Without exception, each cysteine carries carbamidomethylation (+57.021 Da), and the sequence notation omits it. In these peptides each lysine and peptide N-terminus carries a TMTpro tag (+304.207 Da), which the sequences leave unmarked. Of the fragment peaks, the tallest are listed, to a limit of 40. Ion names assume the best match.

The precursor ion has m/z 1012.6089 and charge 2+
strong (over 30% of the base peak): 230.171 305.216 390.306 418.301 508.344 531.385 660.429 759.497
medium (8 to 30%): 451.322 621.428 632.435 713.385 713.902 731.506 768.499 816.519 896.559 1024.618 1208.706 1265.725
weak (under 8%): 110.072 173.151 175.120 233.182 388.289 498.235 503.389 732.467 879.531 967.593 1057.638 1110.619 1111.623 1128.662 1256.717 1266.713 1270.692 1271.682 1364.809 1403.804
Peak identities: 305.216 tag ion; 390.306 a1; 418.301 b1; 451.322 y1; 503.389 a2; 508.344 y2; 531.385 b2; 621.428 y3; 632.435 a3; 660.429 b3; 731.506 a4; 759.497 b4; 768.499 y4; 816.519 b5; 879.531 y5-NH3; 896.559 y5; 967.593 y6; 1024.618 y7; 1128.662 b9; 1208.706 y9; 1256.717 b10; 1265.725 y10; 1403.804 b11
Best match: LIEVGPSGAQFLGK (99%)
Modifications: only the fixed ones | Calculated mass: 2023.1963 Da | Mass error: +3.4 ppm | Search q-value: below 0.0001 | Species: Mus musculus | Neutral mass: 2023.203 Da | Residues the ladder does not order: P6-S7

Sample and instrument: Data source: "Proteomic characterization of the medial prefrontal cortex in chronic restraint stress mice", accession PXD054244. Material from Mus musculus was analysed. The sample: material: medial prefrontal cortex. The protease here was trypsin. The mass spectrometer was Orbitrap Fusion Lumos.